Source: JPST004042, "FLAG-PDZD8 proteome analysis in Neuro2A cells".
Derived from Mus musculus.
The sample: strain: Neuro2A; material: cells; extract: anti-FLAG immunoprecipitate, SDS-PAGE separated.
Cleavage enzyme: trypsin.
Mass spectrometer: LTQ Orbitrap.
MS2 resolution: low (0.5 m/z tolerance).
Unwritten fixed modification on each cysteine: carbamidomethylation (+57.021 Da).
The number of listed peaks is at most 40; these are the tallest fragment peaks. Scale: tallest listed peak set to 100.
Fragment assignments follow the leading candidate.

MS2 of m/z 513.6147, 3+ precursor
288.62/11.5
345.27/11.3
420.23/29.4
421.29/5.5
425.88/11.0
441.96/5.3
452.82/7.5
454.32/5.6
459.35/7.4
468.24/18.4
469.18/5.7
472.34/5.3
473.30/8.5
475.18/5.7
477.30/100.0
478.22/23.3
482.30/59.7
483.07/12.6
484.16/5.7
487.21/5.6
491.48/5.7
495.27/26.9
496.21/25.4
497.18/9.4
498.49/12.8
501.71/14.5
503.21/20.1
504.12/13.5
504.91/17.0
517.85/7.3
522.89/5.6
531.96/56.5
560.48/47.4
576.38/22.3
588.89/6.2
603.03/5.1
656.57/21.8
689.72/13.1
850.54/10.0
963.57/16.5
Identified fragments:
288.62 b5(2+)
345.27 b3-18
459.35 b4-17
482.30 y9(2+)
495.27 b9-18(2+)
531.96 y10(2+) or y5
588.89 y11(2+)
Candidate peptides:
- KYALVDFGLAQGTR	very low
Precursor neutral mass: 1537.822 Da